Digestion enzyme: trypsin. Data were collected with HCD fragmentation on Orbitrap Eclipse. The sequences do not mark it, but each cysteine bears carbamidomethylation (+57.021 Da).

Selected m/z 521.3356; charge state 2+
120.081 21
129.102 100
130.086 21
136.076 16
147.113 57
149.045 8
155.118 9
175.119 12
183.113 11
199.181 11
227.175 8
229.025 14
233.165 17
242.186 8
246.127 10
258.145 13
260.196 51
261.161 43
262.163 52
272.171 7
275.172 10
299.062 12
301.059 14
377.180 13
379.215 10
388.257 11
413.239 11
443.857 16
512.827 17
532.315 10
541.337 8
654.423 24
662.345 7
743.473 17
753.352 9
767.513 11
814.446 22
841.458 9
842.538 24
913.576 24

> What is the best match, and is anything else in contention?
KAVELIIQK, very high, 99%

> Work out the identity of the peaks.
mz,ion
129.102,y1-H2O
147.113,y1
262.163,b5-H2O++
913.576,y8
654.423,b6
842.538,y7
130.086,y1-NH3
743.473,y6
512.827,prec-NH3++
258.145,y2-NH3
388.257,y3
413.239,AVEL internal
183.113,b2-NH3
767.513,b7
275.172,y2
541.337,b5

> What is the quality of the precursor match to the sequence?
Theory gives m/z 521.3370; the error is then -2.6 ppm.

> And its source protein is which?
RNA-binding protein Nova-1 (NOVA1, P51513), residues 232 to 240.

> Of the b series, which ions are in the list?
b5, b6 and b7.